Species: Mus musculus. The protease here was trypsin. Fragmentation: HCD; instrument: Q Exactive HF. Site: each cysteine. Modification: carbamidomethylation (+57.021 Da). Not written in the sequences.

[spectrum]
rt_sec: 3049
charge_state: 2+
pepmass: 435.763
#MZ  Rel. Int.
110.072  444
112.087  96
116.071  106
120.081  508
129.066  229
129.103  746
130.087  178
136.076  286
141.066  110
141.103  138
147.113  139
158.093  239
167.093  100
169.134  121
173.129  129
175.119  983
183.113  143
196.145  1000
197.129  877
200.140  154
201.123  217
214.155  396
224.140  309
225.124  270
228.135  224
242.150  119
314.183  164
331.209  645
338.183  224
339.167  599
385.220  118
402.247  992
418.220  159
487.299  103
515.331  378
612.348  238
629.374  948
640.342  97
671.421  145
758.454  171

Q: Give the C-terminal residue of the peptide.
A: Arginine (R).

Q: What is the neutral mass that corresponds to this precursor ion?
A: Neutral mass: 869.511 Da; formula: (m/z − 1.00728) × 2.

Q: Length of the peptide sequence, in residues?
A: It contains 8 residues.

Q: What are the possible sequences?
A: QLNLAGVR
How sure: almost certain, 99%
Also possible: none in contention

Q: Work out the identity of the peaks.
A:
mz,ion
112.087,immonium R-NH3
129.066,internal AG
158.093,y1-NH3
175.119,y1
200.140,internal LN-CO
214.155,a2
224.140,b2-H2O
225.124,b2-NH3
228.135,internal LN
242.150,b2
314.183,y3-NH3
331.209,y3
338.183,b3-H2O
339.167,b3-NH3
385.220,y4-NH3
402.247,y4
515.331,y5
612.348,y6-NH3
629.374,y6

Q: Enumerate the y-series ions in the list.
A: y1, y3, y4, y5 and y6.

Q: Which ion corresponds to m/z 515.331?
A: The identity of the m/z 515.331 peak is y5: the last 5 residues (LAGVR), charge 1+.